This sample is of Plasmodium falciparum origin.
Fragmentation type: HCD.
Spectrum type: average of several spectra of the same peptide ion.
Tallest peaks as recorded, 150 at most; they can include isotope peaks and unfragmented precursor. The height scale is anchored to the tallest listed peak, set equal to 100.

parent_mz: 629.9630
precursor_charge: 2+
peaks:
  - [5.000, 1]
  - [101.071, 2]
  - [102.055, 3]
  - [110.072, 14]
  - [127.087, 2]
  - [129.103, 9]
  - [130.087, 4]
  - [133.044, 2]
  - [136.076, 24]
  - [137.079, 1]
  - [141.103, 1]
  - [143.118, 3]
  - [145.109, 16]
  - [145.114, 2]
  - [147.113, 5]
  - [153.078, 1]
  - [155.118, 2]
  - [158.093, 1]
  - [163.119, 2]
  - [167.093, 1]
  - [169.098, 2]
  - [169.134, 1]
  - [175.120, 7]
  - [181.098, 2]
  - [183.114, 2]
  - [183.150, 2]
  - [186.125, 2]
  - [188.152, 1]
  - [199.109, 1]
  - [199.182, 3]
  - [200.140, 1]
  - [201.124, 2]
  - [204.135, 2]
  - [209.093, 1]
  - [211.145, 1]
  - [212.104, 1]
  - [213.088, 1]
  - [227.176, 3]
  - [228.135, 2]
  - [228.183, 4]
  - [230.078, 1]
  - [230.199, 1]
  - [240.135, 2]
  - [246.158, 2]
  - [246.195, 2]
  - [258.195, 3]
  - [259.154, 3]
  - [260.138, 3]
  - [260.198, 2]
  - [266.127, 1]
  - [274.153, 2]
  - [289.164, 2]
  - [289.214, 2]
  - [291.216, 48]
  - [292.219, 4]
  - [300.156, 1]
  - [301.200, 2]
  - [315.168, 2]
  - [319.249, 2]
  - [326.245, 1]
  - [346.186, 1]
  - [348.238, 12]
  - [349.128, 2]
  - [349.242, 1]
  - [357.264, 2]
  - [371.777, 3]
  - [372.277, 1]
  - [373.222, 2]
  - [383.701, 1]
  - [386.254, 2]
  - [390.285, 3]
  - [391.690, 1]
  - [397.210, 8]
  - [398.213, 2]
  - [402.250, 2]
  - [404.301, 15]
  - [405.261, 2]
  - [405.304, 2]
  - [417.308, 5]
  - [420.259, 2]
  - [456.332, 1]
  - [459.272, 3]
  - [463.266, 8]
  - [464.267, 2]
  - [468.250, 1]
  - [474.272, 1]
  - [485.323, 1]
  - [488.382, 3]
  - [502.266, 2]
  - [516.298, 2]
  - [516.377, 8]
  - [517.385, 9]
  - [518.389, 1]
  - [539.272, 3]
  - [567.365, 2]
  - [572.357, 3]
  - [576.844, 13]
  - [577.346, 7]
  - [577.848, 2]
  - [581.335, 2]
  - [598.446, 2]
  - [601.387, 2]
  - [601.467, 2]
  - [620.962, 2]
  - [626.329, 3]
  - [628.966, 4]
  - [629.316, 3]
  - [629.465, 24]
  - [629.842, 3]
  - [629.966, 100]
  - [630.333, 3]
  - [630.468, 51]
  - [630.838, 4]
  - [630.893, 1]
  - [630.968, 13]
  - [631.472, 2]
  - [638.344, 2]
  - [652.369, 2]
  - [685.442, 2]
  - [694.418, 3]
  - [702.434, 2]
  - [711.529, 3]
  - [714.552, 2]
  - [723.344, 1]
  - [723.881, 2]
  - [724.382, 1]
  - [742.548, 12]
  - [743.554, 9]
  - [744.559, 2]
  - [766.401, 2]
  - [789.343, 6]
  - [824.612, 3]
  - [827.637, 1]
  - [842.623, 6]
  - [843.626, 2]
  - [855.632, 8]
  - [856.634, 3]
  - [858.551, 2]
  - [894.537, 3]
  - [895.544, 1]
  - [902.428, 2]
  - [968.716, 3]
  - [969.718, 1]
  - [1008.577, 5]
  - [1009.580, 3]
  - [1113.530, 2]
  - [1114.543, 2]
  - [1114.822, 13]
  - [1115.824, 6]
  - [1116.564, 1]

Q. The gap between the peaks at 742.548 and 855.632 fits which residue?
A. They sit 113.084 apart, and that matches leucine or isoleucine (L/I) (residue mass 113.084).

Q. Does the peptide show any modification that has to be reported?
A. Yes. Modification list: an iTRAQ 4-plex tag on the N-terminus, an iTRAQ 4-plex tag on K1 and an iTRAQ 4-plex tag on K7.

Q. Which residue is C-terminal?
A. Lysine (K).

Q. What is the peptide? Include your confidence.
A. (+144.10)-K(+144.10)VLLIIK(+144.10) (prob. 98%)

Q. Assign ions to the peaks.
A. 629.97 parent++; 630.47 parent++ iso1; 291.22 y1+; 145.11 tag ion; 404.30 y2+; 630.97 parent++ iso2; 742.55 b4+; 517.39 y3+; 743.55 b4+ iso1; 855.63 b5+; 516.38 b2+; 842.62 y6+; 417.31 b1+; 292.22 y1+ iso1; 488.38 a2+; 371.78 b4++; 968.72 b6+; 856.63 b5+ iso1; 405.30 y2+ iso1; 744.56 b4+ iso2; 601.47 a3+; 631.47 parent++ iso3; 843.63 y6+ iso1; 714.55 a4+; 620.96 parent-H2O++; 326.25 internal VLL; 969.72 b6+ iso1; 372.28 b4++ iso1; 518.39 y3+ iso1; 827.64 a5+

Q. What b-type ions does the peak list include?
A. b1, b2, b4, b5 and b6.

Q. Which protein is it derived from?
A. Protein PFF0380w (PFF0380w, C6KSS5), residues 917 to 923.